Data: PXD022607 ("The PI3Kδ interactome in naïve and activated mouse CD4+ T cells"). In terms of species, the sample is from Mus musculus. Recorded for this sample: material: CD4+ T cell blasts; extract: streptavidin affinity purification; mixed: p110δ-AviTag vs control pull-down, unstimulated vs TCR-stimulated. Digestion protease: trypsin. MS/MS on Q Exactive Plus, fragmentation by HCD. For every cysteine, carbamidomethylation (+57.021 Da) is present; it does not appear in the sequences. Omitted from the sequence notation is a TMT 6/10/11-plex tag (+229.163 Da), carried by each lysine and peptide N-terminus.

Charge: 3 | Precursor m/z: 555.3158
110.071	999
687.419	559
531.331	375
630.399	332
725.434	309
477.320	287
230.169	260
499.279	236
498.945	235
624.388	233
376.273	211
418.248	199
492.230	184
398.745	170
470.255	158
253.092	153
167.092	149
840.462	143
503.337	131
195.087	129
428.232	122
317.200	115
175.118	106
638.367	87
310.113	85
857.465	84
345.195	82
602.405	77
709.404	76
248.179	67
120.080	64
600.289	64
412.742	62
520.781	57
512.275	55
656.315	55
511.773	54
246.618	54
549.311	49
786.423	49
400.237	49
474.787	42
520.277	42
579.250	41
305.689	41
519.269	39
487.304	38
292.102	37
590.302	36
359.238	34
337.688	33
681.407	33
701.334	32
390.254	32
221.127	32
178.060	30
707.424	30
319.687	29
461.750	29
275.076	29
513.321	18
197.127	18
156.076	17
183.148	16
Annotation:
376.273 y1
477.320 y2
624.388 y3
725.434 y4
840.462 y5
317.200 b1
418.248 b2
531.331 b3
630.399 b4
687.419 b5
412.742 b6++
470.255 b7++
520.781 b8++
707.424 y4-H2O
400.237 b2-H2O
513.321 b3-H2O
511.773 b8-H2O++
390.254 a2
503.337 a3
602.405 a4
549.311 parent-H2O+++
167.092 int GH-CO
195.087 int GH
253.092 int HD
310.113 int GHD
110.071 imm(H)
120.080 imm(F)
230.169 intact tag
512.275 b8-H2O++ iso1
Putative IDs:
1. STLVGHDTFTK [99%]
Mods: only the fixed ones; Molecular formula: C69[13C]8H124N16[15N]2O22; Theoretical neutral mass: 1662.9347 Da; Cleavages seen: 10 of 10; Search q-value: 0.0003; From protein: Streptavidin (P22629); Species: Streptomyces avidinii; Measured neutral mass: 1662.926 Da